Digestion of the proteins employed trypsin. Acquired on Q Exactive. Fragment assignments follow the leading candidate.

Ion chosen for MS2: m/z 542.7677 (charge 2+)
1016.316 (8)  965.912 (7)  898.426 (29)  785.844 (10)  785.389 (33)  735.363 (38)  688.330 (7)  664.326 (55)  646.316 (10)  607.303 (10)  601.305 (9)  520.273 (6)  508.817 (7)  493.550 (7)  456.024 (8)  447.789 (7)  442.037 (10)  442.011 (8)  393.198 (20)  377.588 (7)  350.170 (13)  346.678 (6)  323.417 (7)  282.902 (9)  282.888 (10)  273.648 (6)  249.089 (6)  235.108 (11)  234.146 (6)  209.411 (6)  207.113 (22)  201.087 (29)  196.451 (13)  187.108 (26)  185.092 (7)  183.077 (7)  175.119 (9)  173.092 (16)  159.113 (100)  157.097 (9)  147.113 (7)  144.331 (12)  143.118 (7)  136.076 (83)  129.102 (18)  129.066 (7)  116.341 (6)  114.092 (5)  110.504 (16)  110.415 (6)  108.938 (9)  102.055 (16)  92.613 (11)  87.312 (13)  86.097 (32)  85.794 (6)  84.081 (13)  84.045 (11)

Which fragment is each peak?
84.081 [immonium K-NH3] | 129.066 [int(AG)] | 129.102 [y1-H2O+] | 136.076 [immonium Y] | 147.113 [y1+] | 159.113 [a2+] | 187.108 [b2+] | 207.113 [int(YA-CO)] | 235.108 [int(YA)] | 350.170 [b3+] | 520.273 [y6+] | 607.303 [y7+] | 646.316 [y8-H2O+] | 664.326 [y8+] | 735.363 [y9+] | 898.426 [y10+]

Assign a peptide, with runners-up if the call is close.
SVYAGSGGTGTK - confident, 99%

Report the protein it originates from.
Keratin 15 (krt94, A0A671TYG0), residues 41 to 52.

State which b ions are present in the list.
b2 and b3.

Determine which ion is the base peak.
It is a2+ at m/z 159.113: the first 2 residues (SV), charge 1+, minus CO.